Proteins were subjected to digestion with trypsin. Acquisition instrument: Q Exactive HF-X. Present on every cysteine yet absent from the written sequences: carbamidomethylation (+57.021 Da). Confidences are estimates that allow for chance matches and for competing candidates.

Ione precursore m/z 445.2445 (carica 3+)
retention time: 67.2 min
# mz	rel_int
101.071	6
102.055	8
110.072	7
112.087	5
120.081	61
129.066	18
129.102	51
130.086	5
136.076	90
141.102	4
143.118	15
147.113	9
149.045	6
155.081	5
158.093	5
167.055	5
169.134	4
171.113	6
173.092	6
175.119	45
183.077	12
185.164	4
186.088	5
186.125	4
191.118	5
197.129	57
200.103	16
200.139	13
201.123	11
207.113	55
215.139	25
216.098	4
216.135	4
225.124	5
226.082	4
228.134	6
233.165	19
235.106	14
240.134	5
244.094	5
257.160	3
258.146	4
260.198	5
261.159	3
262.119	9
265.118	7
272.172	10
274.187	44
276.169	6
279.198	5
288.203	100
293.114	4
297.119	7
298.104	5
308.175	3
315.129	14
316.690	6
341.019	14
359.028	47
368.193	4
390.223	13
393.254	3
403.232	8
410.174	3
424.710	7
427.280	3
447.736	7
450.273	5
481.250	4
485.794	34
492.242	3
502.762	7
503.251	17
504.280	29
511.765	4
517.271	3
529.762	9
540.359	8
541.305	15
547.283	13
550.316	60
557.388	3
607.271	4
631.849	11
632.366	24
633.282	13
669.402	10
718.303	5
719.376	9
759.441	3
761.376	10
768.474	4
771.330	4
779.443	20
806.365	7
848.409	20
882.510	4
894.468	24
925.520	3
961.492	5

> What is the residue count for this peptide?
It has 11 residues.

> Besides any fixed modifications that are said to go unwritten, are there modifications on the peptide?
Negative.

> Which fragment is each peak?
175.119 y1 +R | 557.388 y4 +LLR | 279.198 y4++ | 393.254 y6++ +VE | 450.273 y7++ +N | 485.794 y8++ +A | 550.316 y9++ +E | 631.849 y10++ +Y | 235.106 b2 +AY | 158.093 y1-NH3 | 427.280 y3-NH3 | 540.359 y4-NH3 | 669.402 y5-NH3 | 768.474 y6-NH3 | 882.510 y7-NH3 | 541.305 y9-H2O++ | 207.113 a2 | 297.119 int EAN-H2O | 315.129 int EAN | 102.055 Imm-E | 112.087 Imm-R-NH3 | 136.076 Imm-Y

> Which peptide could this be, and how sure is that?
AYEANVELLRR
Conf.: almost certain
Probably mixed in: EIAQDFKTDLR, 3+, precursor 445.90. Ions: 288.203 y2 | 403.232 y3 | 504.280 y4 | 779.443 y6 | 894.468 y7